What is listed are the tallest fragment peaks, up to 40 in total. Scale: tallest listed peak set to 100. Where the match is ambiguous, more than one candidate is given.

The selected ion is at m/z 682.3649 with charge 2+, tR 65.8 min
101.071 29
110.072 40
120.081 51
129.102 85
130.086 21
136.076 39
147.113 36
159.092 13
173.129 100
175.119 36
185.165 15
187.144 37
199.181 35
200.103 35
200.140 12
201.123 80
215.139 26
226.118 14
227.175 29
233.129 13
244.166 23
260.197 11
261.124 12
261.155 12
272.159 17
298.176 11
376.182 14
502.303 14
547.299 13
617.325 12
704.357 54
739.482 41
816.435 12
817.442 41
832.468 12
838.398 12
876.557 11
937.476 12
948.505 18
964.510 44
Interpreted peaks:
147.113  y1 +K
260.197  y2 +I
502.303  y4 +QN
617.325  y5 +D
704.357  y6 +S
817.442  y7 +I
964.510  y8 +F
201.123  b2 +SL
272.159  b3 +A
129.102  y1-H2O
130.086  y1-NH3
173.129  a2
244.166  a3
200.103  int(AQ)
101.071  immonium Q
120.081  immonium F
Assignment: SLAQFISDQNIK
ID confidence: 99%
Error: +0.7 ppm
Cleavages seen: 9 of 11
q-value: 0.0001
From protein: 6-phosphofructo-2-kinase/fructose-2,6-bisphosphatase 4 (PFKFB4, Q16877)
Protein positions: 284-295
Protein's organism: Homo sapiens
Precursor neutral mass: 1362.715 Da

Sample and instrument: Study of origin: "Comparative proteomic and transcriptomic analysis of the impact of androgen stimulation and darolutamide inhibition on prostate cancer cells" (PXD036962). Sample from Homo sapiens. Proteins were digested with trypsin. The fragmentation method was HCD, and the measurements were made on Q Exactive Plus.